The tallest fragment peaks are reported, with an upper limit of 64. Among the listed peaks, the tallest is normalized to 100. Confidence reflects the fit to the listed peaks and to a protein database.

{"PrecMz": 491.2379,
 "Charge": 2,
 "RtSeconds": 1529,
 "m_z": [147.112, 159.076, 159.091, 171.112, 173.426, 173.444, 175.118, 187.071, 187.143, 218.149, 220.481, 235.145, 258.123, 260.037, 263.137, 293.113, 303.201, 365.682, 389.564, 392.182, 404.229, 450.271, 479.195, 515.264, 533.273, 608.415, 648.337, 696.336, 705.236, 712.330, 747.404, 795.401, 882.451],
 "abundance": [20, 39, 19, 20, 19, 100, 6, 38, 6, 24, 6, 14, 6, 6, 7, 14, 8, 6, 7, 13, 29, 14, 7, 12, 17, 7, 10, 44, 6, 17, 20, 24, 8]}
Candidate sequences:
1. GEVYEWAK - 99%
Calculated monoisotopic mass: 980.4603 Da
Mass error: +0.9 ppm
Bonds covered: 6 of 7
Protein match: NH(3)-dependent NAD(+) synthetase (nadE, Q189Z0)
Observed mass: 980.461 Da
Order not fixed by the main ion series: G1-E2
Assignments: 147.11 is y1, 159.08 is a2, 159.09 is imm. W, 187.07 is b2, 218.15 is y2, 235.15 is int. VY-CO, 258.12 is int. WA, 263.14 is int. VY, 293.11 is int. YE, 392.18 is int. EVY, 404.23 is y3, 479.20 is int. YEW, 515.26 is y4-H2O, 533.27 is y4, 696.34 is y5, 795.40 is y6

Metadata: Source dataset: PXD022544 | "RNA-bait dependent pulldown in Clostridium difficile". Species: Clostridioides difficile 630. RNA-binding proteins of Clostridium difficile strain 630 were captured from cell lysate with biotinylated bait RNAs on streptavidin beads and identified by mass spectrometry. The sample: strain: 630; material: cell lysate; extract: RNA-bait pull-down eluate (streptavidin beads). The peptides result from digestion with trypsin. Peptides were fragmented with HCD and the spectra were recorded on Orbitrap Fusion.